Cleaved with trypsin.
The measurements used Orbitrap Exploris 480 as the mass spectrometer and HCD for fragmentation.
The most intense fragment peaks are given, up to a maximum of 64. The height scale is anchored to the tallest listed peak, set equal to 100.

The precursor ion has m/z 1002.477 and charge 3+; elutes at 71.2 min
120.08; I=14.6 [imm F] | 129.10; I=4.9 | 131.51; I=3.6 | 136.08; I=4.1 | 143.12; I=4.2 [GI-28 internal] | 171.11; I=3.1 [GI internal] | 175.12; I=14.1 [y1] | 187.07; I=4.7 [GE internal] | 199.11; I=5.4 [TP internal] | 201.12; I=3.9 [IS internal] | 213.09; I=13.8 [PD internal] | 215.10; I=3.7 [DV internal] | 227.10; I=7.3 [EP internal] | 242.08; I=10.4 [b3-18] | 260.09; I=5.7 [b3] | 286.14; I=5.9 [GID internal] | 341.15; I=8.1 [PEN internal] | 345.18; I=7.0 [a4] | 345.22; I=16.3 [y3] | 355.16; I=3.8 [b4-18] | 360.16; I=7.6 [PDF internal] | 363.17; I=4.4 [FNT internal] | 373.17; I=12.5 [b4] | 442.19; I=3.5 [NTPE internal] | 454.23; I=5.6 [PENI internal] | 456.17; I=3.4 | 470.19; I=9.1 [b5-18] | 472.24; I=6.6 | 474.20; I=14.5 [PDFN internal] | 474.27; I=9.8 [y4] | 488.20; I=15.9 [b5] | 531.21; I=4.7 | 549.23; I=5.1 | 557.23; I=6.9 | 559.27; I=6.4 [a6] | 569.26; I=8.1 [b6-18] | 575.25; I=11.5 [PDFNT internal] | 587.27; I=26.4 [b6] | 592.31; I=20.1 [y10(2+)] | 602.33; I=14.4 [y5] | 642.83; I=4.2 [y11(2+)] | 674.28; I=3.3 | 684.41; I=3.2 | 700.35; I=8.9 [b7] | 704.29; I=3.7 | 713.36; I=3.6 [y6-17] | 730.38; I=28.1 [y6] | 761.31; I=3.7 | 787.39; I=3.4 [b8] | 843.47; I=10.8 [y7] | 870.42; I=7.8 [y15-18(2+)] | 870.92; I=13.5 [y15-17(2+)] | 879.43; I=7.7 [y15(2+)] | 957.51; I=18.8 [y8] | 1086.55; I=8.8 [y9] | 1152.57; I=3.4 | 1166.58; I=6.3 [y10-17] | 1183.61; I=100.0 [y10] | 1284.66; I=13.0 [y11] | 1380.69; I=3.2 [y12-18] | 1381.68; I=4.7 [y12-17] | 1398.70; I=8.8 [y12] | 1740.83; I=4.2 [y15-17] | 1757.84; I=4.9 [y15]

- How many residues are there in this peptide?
  Residue count: 28.

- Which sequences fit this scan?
  DSGIDVISFGAGEPDFNTPENIQQEGIR - very high, 99%

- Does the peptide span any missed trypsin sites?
  None were missed.

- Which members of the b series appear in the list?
  b3, b4, b5, b6, b7 and b8.

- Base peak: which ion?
  The ion at m/z 1183.61 is y10, corresponding to the last 10 residues (PENIQQEGIR), charge 1+.